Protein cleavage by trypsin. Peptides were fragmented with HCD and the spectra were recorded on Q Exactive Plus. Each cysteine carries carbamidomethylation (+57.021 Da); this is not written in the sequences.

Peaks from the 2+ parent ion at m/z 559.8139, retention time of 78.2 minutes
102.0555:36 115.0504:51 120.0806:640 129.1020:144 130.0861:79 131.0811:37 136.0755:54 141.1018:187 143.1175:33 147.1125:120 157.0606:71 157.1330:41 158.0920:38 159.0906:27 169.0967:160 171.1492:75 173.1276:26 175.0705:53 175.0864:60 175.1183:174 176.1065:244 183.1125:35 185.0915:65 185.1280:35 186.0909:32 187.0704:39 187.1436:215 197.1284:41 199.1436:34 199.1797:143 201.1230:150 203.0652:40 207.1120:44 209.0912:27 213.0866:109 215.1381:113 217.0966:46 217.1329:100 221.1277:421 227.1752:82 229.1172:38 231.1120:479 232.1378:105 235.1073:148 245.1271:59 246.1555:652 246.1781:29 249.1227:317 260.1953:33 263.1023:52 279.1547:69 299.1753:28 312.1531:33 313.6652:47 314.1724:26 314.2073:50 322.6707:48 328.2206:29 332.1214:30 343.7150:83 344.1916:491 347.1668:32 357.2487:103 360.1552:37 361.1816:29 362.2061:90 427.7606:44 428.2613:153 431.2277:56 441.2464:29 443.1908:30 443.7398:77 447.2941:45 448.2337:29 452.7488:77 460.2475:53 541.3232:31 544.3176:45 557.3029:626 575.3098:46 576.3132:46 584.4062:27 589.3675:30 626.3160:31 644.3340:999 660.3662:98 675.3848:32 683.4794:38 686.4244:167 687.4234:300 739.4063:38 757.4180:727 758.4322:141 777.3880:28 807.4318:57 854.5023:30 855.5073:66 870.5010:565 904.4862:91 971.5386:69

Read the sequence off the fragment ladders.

The uncharged mass of the precursor at m/z 559.8139 (2+) is 1117.613 Da.

y ladder, starting at 19.018 for water plus a proton, read from the C-terminus:
y1 175.1183: +156.1005 = R
y2 246.1555: +71.0372 = A
y3 361.1816: +115.0261 = D
y4 460.2475: +99.0659 = V
y5 557.3029: +97.0554 = P
y6 644.3340: +87.0311 = S
y7 757.4180: +113.0840 = L/I
y8 870.5010: +113.0830 = L/I
Subtracting the last y ion from MH+: 248.12 = maybe F + T; order not shown

From the N-terminus, the b series, with one proton (1.007) as its origin:
b2 249.1227: +248.1154 = maybe F + T; order not shown
b3 362.2061: +113.0834 = L/I

Result: <gap 248.1154>LLSPVDAR, incomplete where a mass is shown. Each L may be isoleucine.

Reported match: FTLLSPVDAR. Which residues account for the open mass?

- FT: calculated 248.116, observed 248.1154
Its calculated mass is 1117.613 Da, and the precursor gives 1117.613.

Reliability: 0.99
Peak labels: 120.0806 [Imm-F] | 158.0920 [y1-NH3] | 173.1276 [internal LS-CO] | 175.1183 [y1] | 183.1125 [internal LS-H2O] | 185.0915 [internal SP] | 187.0704 [internal DA] | 187.1436 [internal TL-CO] | 197.1284 [internal PV] | 199.1797 [internal LL-CO] | 201.1230 [internal LS] | 215.1381 [internal TL] | 221.1277 [a2] | 227.1752 [internal LL] | 231.1120 [b2-H2O] | 246.1555 [y2] | 249.1227 [b2] | 279.1547 [y5 2+] | 312.1531 [internal PVD] | 313.6652 [y6-H2O 2+] | 314.2073 [internal LLS] | 322.6707 [y6 2+] | 328.2206 [internal TLL] | 344.1916 [b3-H2O] | 361.1816 [y3] | 362.2061 [b3] | 460.2475 [y4] | 557.3029 [y5] | 644.3340 [y6] | 739.4063 [y7-H2O] | 757.4180 [y7] | 870.5010 [y8]